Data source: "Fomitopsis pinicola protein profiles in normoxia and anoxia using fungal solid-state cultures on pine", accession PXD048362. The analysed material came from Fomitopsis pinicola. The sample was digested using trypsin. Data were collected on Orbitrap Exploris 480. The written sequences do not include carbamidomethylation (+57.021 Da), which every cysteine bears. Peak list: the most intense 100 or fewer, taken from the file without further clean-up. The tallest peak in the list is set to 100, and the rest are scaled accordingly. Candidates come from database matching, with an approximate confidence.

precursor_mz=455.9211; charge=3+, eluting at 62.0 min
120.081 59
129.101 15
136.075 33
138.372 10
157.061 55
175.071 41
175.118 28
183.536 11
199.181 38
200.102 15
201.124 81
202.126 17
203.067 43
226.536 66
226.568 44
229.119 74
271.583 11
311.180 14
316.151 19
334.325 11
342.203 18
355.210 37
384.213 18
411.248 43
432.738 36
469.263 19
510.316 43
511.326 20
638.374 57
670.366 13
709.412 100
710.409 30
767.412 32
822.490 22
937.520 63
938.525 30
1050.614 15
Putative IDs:
1. SDLIDLAQVHVR [very strong]
Theoretical neutral mass: 1364.7412 Da
Error: +0.2 ppm
Share of listed intensity explained: 61%
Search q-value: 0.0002
Measured neutral mass: 1364.741 Da
Interpreted peaks: 175.071 a2, 175.118 y1, 200.102 AQ internal, 201.124 DL-28 internal, 202.126 DL-28 internal isotope, 203.067 b2, 229.119 DL internal, 311.180 y5-17(2+), 316.151 b3, 342.203 DLI internal, 355.210 y6(2+), 411.248 y3, 469.263 y8(2+), 510.316 y4, 638.374 y5, 709.412 y6, 822.490 y7, 937.520 y8, 938.525 y8 isotope, 1050.614 y9